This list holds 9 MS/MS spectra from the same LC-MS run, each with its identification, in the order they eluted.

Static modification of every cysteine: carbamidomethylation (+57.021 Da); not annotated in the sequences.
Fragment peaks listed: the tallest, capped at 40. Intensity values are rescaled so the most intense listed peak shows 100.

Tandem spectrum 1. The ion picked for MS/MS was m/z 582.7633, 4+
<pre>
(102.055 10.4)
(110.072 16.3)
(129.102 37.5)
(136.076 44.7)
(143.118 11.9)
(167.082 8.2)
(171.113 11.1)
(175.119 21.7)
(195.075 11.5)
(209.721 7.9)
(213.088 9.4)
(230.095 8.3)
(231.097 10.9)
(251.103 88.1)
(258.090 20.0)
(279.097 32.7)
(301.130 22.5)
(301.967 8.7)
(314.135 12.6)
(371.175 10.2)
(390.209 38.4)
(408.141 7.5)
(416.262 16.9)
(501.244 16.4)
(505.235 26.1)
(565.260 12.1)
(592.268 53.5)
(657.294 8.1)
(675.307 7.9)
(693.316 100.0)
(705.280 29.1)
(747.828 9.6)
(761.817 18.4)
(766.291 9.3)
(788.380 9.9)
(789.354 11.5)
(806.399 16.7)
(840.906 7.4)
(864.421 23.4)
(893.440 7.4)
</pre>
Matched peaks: immonium E at 102.055; immonium Y at 136.076; y1 at 175.119; int PC-CO at 230.095; a2 at 251.103; int PC at 258.090; b2 at 279.097; int PCI at 371.175; y3 at 390.209; b3 at 408.141; y4 at 505.235; y5 at 592.268; y6-H2O at 675.307; y6 at 693.316; b11 2+ at 705.280; b12 2+ at 761.817; b6 at 766.291; y7 at 806.399
Matches:
1. DYEDKDEKEPCILTSDSQR (confident, 99%)

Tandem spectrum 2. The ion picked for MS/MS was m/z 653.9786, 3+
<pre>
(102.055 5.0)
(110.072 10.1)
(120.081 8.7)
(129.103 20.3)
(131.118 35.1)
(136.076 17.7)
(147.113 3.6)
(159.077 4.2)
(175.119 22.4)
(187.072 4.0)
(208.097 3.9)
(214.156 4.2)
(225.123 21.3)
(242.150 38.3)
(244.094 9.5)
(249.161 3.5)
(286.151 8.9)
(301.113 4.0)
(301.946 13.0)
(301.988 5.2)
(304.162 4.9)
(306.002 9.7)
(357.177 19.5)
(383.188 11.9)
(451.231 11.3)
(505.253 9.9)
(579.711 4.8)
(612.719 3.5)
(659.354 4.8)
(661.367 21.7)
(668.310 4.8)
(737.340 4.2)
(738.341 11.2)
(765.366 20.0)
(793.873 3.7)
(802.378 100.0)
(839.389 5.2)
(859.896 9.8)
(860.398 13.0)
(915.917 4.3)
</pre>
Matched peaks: immonium E at 102.055; immonium Y at 136.076; y1 at 175.119; a2 at 214.156; b2-NH3 at 225.123; b2 at 242.150; int QD at 244.094; int RE at 286.151; b3 at 357.177; y6 2+ at 383.188; y4 at 505.253; y5 at 668.310; int PPREEE at 738.341; y6 at 765.366; y13-NH3 2+ at 793.873; y13 2+ at 802.378; y14 2+ at 859.896; y14 2+ 13C at 860.398
Matches:
1. LQDPPREEETPYSGWR (fairly confident, 90%)

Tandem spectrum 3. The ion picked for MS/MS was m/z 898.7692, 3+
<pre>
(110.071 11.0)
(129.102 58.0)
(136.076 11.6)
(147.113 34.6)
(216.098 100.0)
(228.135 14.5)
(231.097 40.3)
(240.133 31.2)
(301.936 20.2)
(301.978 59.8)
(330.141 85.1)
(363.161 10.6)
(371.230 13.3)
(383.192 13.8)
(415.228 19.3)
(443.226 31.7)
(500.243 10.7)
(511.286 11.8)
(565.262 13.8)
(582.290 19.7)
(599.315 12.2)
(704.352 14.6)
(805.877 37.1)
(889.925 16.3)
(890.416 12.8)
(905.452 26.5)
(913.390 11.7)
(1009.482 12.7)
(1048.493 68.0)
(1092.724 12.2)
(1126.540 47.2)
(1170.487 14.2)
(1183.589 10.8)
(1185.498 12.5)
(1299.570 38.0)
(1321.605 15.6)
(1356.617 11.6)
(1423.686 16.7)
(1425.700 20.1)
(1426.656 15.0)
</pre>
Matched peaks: y1-H2O at 129.102; immonium Y at 136.076; y1 at 147.113; b2 at 216.098; int NL at 228.135; b3 at 330.141; int PGEV at 383.192; a4 at 415.228; b4 at 443.226; b5 at 500.243; int PGEVK at 511.286; b6-NH3 at 582.290; b6 at 599.315; y19 2+ at 1048.493; y21 2+ at 1126.540; y9-NH3 at 1185.498; y10 at 1299.570
Matches:
1. TNNLGVGASAPGEVKPEDDIYEQYK (fairly confident, 90%)

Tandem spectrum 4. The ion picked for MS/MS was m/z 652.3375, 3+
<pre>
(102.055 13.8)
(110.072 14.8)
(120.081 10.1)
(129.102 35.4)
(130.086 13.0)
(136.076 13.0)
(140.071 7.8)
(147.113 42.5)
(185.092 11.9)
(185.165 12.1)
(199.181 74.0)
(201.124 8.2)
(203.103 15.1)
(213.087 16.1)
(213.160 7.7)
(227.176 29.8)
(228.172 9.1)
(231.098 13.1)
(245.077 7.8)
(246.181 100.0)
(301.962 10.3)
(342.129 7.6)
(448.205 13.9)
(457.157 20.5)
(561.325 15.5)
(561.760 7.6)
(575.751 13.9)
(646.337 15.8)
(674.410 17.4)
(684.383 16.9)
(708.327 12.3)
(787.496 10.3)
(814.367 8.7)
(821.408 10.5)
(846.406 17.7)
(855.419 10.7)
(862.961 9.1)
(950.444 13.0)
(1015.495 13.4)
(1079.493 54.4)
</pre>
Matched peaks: a1 at 102.055; immonium H at 110.072; y1-H2O at 129.102; y1-NH3 at 130.086; y1 at 147.113; int LS at 201.124; a2 at 203.103; b2-H2O at 213.087; y2-H2O at 228.172; b2 at 231.098; int ED at 245.077; y2 at 246.181; b3-H2O at 342.129; b4-H2O at 457.157; y5 at 561.325; b10-H2O 2+ at 575.751; prec-H2O 3+ at 646.337; y6 at 674.410; y12 2+ at 684.383; y7 at 787.496; b15-H2O 2+ at 846.406; b15 2+ at 855.419; y15 2+ at 862.961
Matches:
1. ETEDIAKEDHLLSIDVK (fairly confident, 90%)
Further peaks fit a co-eluting peptide: LIEEIM(ox)IGEDK (2+, m/z 653.33): b2 at 227.176; y4 at 448.205; y6 at 708.327; y7 at 821.408; y9 at 1079.493

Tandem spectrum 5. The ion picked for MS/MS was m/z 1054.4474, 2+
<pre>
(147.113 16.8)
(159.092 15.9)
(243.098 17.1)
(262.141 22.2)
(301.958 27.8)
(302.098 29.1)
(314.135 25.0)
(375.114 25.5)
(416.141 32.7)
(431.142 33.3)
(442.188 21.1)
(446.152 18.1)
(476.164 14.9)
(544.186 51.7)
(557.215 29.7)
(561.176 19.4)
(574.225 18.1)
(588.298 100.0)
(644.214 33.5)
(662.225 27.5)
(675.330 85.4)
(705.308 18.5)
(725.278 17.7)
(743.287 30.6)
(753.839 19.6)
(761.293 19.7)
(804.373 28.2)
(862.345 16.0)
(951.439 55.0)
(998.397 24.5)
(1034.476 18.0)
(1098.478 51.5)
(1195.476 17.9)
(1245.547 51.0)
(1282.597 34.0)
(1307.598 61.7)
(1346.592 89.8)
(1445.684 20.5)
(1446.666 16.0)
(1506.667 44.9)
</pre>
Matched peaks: y1 at 147.113; y2 at 262.141; b3 at 302.098; int ESP at 314.135; int DDGS at 375.114; b5 at 446.152; b6 at 561.176; y5 at 588.298; b7-H2O at 644.214; b7 at 662.225; y6 at 675.330; b8-H2O at 743.287; b8 at 761.293; y7 at 804.373; b9 at 862.345; y8 at 951.439; y9-CH4SO at 1034.476; y9 at 1098.478; y10 at 1245.547; y11-CH4SO at 1282.597; y11 at 1346.592
Matches:
1. ADDGSDTVTFM(ox)FESPTQDK as its M+1 isotope (fairly confident, 90%)

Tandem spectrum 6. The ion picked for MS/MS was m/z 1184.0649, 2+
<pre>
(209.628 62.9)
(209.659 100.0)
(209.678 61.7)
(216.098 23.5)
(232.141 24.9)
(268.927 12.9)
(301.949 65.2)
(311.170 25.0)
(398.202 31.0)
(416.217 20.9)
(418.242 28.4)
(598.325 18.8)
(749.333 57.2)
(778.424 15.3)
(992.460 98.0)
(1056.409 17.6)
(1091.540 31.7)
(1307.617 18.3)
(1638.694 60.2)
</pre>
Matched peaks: b2 at 216.098; y2 at 232.141; b3-H2O at 311.170; b4-H2O at 398.202; b4 at 416.217; y4 at 418.242; b6-H2O at 598.325; y7 at 749.333; y10 at 992.460; y11 at 1091.540; y13 at 1307.617; y16 at 1638.694
Matches:
1. NTISLSLSDESEVGSVSDESVGR (fairly confident, 90%)

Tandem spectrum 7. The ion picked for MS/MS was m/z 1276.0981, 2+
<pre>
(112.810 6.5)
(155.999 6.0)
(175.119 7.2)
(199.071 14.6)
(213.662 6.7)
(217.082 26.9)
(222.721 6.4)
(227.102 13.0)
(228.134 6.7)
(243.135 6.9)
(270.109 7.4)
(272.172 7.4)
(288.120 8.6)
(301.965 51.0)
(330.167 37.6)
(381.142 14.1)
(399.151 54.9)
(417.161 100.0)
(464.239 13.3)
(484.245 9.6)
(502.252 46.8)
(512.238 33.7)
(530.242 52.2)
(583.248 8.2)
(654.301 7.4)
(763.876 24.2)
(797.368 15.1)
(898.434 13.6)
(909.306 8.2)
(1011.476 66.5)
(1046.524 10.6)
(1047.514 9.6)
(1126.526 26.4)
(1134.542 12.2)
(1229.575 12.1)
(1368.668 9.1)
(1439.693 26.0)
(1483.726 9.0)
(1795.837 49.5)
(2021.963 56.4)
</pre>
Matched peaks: int SE-H2O at 199.071; int SE at 217.082; int PE at 227.102; int EI at 243.135; b3-H2O at 270.109; b3 at 288.120; int SEI at 330.167; b4-H2O at 399.151; b4 at 417.161; y4 at 464.239; a5 at 502.252; b5-H2O at 512.238; b5 at 530.242; y7 at 797.368; y16 2+ at 898.434; y18 2+ at 1011.476; y10 at 1126.526; y12 at 1368.668; y13 at 1439.693; y16 at 1795.837; y18 at 2021.963
Matches:
1. EASEIPEPCVALETDISM(ox)VSTEK (fairly confident, 90%)

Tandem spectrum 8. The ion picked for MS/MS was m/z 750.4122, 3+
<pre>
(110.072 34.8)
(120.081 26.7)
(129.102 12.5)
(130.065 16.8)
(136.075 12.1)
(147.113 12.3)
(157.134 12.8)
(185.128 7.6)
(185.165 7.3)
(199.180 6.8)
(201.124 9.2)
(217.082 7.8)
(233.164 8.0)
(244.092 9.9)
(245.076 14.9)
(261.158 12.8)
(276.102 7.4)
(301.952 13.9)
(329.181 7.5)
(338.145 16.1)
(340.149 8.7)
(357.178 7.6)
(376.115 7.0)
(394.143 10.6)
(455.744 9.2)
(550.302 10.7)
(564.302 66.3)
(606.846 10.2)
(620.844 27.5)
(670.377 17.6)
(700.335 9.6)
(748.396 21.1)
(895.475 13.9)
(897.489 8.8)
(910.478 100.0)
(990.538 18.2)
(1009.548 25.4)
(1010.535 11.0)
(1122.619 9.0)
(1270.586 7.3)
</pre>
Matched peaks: immonium H at 110.072; immonium F at 120.081; immonium Y at 136.075; int IF-CO at 233.164; b3 at 244.092; int IF at 261.158; a4 at 329.181; b4 at 357.178; y7 2+ at 455.744; b11 2+ at 564.302; b12 2+ at 620.844; b13 2+ at 670.377; y5 at 700.335; y15 2+ at 897.489; y7 at 910.478; b10 at 990.538; y8 at 1009.548; y9 at 1122.619
Matches:
1. AGDLVHQIGVHIVPIFTNYR (fairly confident, 90%)

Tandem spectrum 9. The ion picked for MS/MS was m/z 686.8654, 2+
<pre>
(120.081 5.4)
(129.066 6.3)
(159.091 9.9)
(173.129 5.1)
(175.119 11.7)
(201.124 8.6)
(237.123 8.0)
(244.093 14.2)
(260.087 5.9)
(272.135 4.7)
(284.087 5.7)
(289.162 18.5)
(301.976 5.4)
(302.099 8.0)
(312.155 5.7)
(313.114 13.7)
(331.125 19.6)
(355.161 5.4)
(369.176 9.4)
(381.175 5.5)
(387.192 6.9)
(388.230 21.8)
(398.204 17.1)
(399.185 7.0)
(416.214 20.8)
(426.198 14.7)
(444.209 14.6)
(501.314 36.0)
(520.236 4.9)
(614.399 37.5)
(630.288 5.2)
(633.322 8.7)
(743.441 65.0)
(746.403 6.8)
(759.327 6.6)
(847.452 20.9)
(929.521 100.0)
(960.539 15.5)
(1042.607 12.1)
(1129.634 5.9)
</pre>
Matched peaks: b2 at 129.066; immonium W at 159.091; int SL-CO at 173.129; y1 at 175.119; int SL at 201.124; b3 at 244.093; int GDS at 260.087; y2-NH3 at 272.135; y2 at 289.162; b4-H2O at 313.114; b4 at 331.125; y3 at 388.230; a5 at 416.214; b5-H2O at 426.198; b5 at 444.209; y4 at 501.314; y5 at 614.399; b6 at 630.288; y6 at 743.441; b7 at 759.327; y7 at 929.521; y8 at 1042.607; y9 at 1129.634
Matches:
1. AGDSLWEILVNR (confident, 99%)
Further peaks fit a co-eluting peptide: EGDILTLLESER (2+, m/z 687.86): b3 at 302.099; y4 at 520.236; y5 at 633.322; y6 at 746.403; y7 at 847.452; y8 at 960.539

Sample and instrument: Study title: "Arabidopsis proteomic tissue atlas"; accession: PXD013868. Sample: Arabidopsis thaliana. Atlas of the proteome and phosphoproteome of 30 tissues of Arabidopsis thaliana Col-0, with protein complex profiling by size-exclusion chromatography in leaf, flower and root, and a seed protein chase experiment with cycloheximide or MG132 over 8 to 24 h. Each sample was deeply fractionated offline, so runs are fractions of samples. Sample conditions: strain: Columbia-0; genotype: wild type. The peptides come from proteins digested with trypsin. Precursors were fragmented using HCD; instrument: Q Exactive HF.